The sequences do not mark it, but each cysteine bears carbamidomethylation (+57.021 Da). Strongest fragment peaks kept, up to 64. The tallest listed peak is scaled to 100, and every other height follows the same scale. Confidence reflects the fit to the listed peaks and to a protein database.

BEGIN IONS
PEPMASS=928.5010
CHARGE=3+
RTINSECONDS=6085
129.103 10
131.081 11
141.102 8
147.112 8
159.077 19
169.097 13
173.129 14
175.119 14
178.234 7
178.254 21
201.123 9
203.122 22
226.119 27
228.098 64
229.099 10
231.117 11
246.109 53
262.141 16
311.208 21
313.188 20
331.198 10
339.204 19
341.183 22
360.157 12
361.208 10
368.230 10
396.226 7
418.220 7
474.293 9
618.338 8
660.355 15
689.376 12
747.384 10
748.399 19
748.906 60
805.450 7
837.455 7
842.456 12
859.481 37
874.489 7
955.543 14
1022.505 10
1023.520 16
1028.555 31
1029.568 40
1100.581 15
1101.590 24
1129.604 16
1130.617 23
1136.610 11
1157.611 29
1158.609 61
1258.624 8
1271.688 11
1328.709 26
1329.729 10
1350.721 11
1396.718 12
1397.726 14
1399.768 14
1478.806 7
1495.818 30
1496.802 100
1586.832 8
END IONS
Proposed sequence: GLLDKDTVIIEPTSGNTGIGLAMVAAAR
Confidence in the match: 90%
Alternative assignments: -
Modified residues: none; Chemical formula: C120H207N33O40S; Precursor mass error: -3.1 ppm; Bonds covered: 8 of 27; Order taken from the database: G1-V8, I10-E11, P12-N16, T17-I19, G20-L21, M23-A27
Explained peaks: 175.12 -> y(1), 618.34 -> y(6), 689.38 -> y(7), 842.46 -> b(8), 859.48 -> y(9), 955.54 -> b(9), 1130.62 -> y(12), 1586.83 -> y(17)

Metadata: Material from Moorella thermoacetica ATCC 39073 was analysed. The sample: strain: ATCC 39073. Protein digestion was performed with trypsin. These are HCD spectra acquired on Orbitrap Fusion Lumos.